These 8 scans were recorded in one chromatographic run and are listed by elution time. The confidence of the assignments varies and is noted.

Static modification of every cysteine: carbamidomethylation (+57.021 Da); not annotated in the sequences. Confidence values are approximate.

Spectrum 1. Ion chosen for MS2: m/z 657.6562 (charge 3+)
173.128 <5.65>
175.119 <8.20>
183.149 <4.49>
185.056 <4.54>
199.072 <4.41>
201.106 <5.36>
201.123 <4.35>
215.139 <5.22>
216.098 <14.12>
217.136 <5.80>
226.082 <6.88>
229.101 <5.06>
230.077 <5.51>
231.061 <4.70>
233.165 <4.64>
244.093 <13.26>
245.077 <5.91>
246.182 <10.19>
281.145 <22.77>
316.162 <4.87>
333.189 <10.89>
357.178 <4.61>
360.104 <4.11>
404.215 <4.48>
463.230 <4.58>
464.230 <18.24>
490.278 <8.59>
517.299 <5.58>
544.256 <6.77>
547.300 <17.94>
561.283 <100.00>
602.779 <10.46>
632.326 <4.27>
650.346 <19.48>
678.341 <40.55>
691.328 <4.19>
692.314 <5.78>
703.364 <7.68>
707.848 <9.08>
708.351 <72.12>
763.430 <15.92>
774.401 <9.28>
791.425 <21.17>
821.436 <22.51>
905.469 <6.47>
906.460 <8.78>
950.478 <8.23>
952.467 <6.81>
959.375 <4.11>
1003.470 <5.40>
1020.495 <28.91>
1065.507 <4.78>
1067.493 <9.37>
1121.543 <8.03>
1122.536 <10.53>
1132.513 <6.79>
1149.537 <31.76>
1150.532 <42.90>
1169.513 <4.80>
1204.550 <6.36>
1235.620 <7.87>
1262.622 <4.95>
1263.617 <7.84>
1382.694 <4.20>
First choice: RGYLGMLNDEIFPMTGR with an M+1 precursor
Reliability: 90%
Modified residues: none | Cleavages seen: 12 of 16 | Residues the ladder does not order: R1-L4, T15-G16
Peak labels: 175.119 -> y1, 201.106 -> PM-CO internal, 229.101 -> PM internal, 230.077 -> ND internal, 245.077 -> DE internal, 281.145 -> y5^2, 316.162 -> y3-NH3, 333.189 -> y3, 464.230 -> y4, 490.278 -> b4, 544.256 -> y5-NH3, 547.300 -> b5, 561.283 -> y5, 650.346 -> a6, 678.341 -> b6, 691.328 -> y6-NH3, 708.351 -> y6, 763.430 -> a7, 774.401 -> b7-NH3, 791.425 -> b7, 821.436 -> y7, 905.469 -> b8, 950.478 -> y8, 1003.470 -> b9-NH3, 1020.495 -> b9, 1065.507 -> y9, 1121.543 -> a10, 1132.513 -> b10-NH3, 1149.537 -> b10, 1150.532 -> b10 M+1, 1262.622 -> b11, 1263.617 -> b11 M+1

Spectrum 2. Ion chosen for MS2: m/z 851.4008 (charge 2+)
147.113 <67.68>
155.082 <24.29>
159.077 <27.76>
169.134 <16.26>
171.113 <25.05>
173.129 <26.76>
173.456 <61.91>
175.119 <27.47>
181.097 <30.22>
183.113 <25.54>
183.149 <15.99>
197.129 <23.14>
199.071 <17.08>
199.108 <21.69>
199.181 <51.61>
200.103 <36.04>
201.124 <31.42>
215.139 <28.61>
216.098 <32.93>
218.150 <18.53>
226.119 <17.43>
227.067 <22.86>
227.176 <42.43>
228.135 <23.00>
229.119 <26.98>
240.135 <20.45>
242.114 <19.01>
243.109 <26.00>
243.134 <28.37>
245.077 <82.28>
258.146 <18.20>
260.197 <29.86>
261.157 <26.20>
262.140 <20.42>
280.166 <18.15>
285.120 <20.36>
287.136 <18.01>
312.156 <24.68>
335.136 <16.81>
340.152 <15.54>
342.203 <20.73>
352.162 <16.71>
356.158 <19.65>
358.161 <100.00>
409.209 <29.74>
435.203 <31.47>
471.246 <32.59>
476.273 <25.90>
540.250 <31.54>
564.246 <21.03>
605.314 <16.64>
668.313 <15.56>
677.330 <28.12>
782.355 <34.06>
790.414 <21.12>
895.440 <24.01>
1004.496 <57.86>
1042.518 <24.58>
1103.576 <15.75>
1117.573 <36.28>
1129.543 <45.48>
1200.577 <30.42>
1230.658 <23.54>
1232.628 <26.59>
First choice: GAASNTASFLNQMFN(+0.98)K
Reliability: 98%
Modified residues: deamidation on N15 | Cleavages seen: 12 of 15 | Residues the ladder does not order: G1-A3, N5-T6
Peak labels: 147.113 -> y1, 200.103 -> b3, 262.140 -> y2, 287.136 -> b4, 409.209 -> y3, 540.250 -> y4, 668.313 -> y5, 782.355 -> y6, 895.440 -> y7, 1042.518 -> y8, 1129.543 -> y9, 1200.577 -> y10

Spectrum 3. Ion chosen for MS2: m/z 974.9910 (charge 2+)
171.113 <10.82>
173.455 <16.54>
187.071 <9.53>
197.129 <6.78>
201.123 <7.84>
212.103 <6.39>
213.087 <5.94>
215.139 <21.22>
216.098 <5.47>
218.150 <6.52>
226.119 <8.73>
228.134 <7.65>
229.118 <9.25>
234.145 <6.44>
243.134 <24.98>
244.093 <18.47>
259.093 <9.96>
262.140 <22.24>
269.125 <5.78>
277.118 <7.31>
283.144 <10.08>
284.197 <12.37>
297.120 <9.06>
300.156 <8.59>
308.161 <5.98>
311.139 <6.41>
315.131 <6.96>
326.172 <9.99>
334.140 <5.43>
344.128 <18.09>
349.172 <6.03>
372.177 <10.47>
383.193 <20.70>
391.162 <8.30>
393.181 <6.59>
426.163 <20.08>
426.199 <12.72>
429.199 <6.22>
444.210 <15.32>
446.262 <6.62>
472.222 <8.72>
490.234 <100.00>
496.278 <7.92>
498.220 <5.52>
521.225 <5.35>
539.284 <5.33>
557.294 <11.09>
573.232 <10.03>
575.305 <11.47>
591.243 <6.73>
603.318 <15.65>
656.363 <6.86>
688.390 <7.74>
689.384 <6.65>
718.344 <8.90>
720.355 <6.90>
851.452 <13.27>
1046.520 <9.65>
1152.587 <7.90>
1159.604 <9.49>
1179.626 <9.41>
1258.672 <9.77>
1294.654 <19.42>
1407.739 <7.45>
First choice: EAGGEFVVINTLDIPMDK with an M+1 precursor
Reliability: 99%
Modified residues: none | Cleavages seen: 10 of 17 | Residues the ladder does not order: E1-G4, E5-F6, N10-L12, D17-K18
Peak labels: 244.093 -> GGE internal, 262.140 -> y2, 297.120 -> b4-H2O, 315.131 -> b4, 326.172 -> DIP internal, 334.140 -> GEF internal, 344.128 -> PMD internal, 391.162 -> GGEF internal, 393.181 -> y3, 426.163 -> b5-H2O, 444.210 -> NTLD internal, 472.222 -> y4-H2O, 490.234 -> y4, 573.232 -> b6-H2O, 591.243 -> b6, 603.318 -> y5, 718.344 -> y6, 1046.520 -> y9, 1159.604 -> y10, 1258.672 -> y11

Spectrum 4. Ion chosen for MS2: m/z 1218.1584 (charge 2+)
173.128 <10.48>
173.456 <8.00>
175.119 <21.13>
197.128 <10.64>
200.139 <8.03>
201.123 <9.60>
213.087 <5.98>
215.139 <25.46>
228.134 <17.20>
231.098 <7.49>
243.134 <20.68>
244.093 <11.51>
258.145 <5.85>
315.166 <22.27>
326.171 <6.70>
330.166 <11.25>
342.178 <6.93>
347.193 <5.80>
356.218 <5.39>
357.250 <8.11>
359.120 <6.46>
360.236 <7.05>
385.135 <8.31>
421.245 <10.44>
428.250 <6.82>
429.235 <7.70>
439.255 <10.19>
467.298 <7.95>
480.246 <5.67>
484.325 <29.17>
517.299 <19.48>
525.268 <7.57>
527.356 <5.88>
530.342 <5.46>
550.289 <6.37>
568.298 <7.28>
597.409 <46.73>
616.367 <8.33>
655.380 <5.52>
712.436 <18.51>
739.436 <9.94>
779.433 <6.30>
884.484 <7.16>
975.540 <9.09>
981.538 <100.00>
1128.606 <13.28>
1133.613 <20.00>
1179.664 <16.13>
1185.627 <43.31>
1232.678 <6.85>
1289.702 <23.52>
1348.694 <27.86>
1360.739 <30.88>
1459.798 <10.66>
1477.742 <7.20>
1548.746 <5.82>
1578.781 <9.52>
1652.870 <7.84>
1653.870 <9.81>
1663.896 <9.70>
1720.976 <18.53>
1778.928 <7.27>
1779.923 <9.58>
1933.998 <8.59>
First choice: SLNLNIDGFVAGVGTGGTVMGIGKR with an M+2 precursor
Reliability: 99%
Modified residues: none | Cleavages seen: 14 of 24 | Residues the ladder does not order: S1-L2, N5-I6, G8-F9, G14-T15, G16-M20, G21-I22, G23-K24
Peak labels: 173.128 -> a2, 175.119 -> y1, 201.123 -> b2, 228.134 -> VAG internal, 258.145 -> VGT internal, 315.166 -> b3, 342.178 -> NLN internal, 360.236 -> y3, 428.250 -> b4, 525.268 -> b5-NH3, 530.342 -> y5, 655.380 -> b6, 975.540 -> y10, 1133.613 -> y12, 1232.678 -> y13, 1289.702 -> y14, 1360.739 -> y15, 1459.798 -> y16, 1663.896 -> y18, 1778.928 -> y19, 1779.923 -> y19 M+1

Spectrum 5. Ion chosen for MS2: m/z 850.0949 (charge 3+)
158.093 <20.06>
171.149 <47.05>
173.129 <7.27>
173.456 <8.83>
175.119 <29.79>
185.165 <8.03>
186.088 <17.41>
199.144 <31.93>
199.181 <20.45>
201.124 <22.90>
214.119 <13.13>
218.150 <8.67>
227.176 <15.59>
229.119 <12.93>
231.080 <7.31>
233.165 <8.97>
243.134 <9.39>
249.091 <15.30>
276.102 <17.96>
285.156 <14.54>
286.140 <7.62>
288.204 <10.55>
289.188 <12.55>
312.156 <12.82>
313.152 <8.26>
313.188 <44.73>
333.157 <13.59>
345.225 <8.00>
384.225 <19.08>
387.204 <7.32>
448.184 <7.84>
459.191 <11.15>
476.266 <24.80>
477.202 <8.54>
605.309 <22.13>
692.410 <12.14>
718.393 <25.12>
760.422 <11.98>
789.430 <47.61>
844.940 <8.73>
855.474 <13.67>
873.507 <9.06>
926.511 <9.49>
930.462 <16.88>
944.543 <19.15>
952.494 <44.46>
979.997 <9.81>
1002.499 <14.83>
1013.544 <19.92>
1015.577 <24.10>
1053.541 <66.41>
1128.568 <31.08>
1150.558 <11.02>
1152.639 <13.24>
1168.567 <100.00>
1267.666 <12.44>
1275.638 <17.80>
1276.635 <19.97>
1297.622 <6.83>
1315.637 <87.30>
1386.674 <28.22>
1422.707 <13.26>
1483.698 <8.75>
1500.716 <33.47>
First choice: DITM(+15.99)IVGN(+0.98)GYTVDHAAITLEELR
Reliability: 70%
Peak labels: 158.093 -> y1-NH3, 175.119 -> y1, 201.124 -> a2, 229.119 -> b2, 288.204 -> y2, 312.156 -> b3-H2O, 459.191 -> b4-H2O, 477.202 -> b4, 760.422 -> y6, 873.507 -> y7, 930.462 -> y17^2, 944.543 -> y8, 979.997 -> y18^2, 1015.577 -> y9, 1152.639 -> y10, 1267.666 -> y11

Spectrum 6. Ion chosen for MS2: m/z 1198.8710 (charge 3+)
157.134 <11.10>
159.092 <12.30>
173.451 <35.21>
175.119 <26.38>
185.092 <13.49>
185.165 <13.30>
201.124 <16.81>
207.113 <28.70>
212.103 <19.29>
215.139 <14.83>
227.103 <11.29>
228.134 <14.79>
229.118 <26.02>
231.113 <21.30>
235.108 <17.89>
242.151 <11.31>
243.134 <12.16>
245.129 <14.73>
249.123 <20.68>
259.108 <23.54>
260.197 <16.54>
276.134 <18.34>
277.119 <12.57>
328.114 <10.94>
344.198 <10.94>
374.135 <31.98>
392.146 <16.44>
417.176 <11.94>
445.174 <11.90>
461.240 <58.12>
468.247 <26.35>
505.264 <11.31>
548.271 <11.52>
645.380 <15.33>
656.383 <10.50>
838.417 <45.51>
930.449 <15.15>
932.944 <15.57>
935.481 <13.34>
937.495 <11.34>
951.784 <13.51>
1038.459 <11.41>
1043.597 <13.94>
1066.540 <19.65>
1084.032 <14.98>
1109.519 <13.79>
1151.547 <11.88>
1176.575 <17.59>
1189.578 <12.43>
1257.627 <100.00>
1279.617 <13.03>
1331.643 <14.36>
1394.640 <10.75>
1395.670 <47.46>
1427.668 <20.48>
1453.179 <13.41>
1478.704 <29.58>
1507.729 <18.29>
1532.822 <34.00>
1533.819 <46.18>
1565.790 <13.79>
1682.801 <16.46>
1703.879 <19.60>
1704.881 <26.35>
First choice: EFDAYDPEEM(+15.99)TEDVIRDREEMFEQ(+0.98)LEALK
Reliability: 30%
Other candidates: EFDAYDPEEM(+15.99)TEDVIRDREEMFEQLEALK with an M+1 precursor (10%)
A deamidated peptide is hard to tell from a heavier isotope of the unmodified one.
Peak labels, taking the likeliest candidate: 249.123 -> a2, 259.108 -> b2-H2O, 260.197 -> y2, 277.119 -> b2, 374.135 -> b3-H2O, 392.146 -> b3, 445.174 -> b4-H2O, 1176.575 -> y19^2, 1395.670 -> y23-CH4SO^2, 1427.668 -> y23^2

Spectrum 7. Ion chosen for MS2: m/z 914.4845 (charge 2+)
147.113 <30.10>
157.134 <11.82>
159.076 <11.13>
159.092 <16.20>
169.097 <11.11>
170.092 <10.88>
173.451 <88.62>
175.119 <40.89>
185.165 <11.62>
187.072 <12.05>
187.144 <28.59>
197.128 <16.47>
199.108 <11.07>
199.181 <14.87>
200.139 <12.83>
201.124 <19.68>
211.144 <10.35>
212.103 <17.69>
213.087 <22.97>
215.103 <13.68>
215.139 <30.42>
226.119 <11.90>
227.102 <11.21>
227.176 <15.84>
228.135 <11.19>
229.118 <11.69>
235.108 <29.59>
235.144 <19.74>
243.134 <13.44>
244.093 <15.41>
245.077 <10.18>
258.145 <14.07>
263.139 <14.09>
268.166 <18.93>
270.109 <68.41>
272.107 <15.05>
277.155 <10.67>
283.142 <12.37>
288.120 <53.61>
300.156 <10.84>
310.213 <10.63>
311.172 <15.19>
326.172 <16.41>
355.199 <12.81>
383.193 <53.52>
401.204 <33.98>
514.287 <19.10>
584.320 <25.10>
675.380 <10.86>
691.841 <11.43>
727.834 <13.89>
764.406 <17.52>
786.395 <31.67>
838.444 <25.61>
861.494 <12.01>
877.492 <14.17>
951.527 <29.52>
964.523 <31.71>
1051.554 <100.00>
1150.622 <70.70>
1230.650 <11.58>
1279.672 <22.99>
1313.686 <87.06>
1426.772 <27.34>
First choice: DATLLYVSSLNNFITR with an M+1 precursor
Reliability: 99%
Modified residues: none | Cleavages seen: 10 of 15 | Residues the ladder does not order: D1-A2, N11-T15
Peak labels: 159.076 -> a2, 175.119 -> y1, 187.072 -> b2, 187.144 -> TL-CO internal, 197.128 -> TL-H2O internal, 199.181 -> LL-CO internal, 200.139 -> LN-CO internal, 201.124 -> SL internal, 215.139 -> TL internal, 227.176 -> LL internal, 228.135 -> LN internal, 235.144 -> YV-CO internal, 263.139 -> YV internal, 270.109 -> b3-H2O, 277.155 -> LY internal, 288.120 -> b3, 383.193 -> b4-H2O, 401.204 -> b4, 514.287 -> b5, 764.406 -> y6, 877.492 -> y7, 964.523 -> y8, 1051.554 -> y9, 1150.622 -> y10, 1313.686 -> y11, 1426.772 -> y12

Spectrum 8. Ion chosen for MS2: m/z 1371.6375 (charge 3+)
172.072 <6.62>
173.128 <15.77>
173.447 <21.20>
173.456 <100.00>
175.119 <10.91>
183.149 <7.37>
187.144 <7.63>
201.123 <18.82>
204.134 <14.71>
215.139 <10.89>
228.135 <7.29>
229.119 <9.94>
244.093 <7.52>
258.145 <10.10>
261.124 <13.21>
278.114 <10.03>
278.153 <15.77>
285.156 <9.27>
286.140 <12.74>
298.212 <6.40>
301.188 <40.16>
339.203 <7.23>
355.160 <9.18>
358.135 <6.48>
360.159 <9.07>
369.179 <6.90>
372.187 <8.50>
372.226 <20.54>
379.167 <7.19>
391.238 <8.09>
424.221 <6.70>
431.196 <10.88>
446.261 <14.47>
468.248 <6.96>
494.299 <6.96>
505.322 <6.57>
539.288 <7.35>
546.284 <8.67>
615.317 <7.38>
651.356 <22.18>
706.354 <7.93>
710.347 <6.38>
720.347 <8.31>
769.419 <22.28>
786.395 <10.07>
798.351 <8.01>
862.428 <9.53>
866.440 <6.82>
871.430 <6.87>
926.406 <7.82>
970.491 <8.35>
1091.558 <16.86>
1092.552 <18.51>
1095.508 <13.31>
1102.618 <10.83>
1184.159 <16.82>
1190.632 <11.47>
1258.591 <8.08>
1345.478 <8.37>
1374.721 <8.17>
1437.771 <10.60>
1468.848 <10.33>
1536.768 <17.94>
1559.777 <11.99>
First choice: GNHEFNVQSNVTLNENSIGISGEGDLQYGDGTNPYIMK with an M+1 precursor
Reliability: 45%
Other candidates: GNHEFNVQSNVTLNEN(+0.98)SIGISGEGDLQYGDGTNPYIMK (5%); GNHEFNVQSNVTLN(+0.98)ENSIGISGEGDLQYGDGTNPYIMK (5%)
A deamidated peptide is hard to tell from a heavier isotope of the unmodified one.
Peak labels, taking the likeliest candidate: 172.072 -> b2, 261.124 -> y2-NH3, 278.153 -> y2, 391.238 -> y3, 651.356 -> y5, 798.351 -> b7, 866.440 -> y7, 926.406 -> b8, 1095.508 -> y10, 1258.591 -> y11

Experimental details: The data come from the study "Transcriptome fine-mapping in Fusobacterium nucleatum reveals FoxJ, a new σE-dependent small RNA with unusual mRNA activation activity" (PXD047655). Biological source: Fusobacterium nucleatum subsp. nucleatum ATCC 23726. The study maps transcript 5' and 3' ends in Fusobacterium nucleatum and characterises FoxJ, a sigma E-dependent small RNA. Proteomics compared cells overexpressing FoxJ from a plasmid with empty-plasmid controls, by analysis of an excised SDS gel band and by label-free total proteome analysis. Sample conditions: strain: ATCC 23726; material: cells; genome: NZ_CP028109.1. The proteins had been digested by trypsin. MS/MS on Orbitrap Fusion, fragmentation by HCD.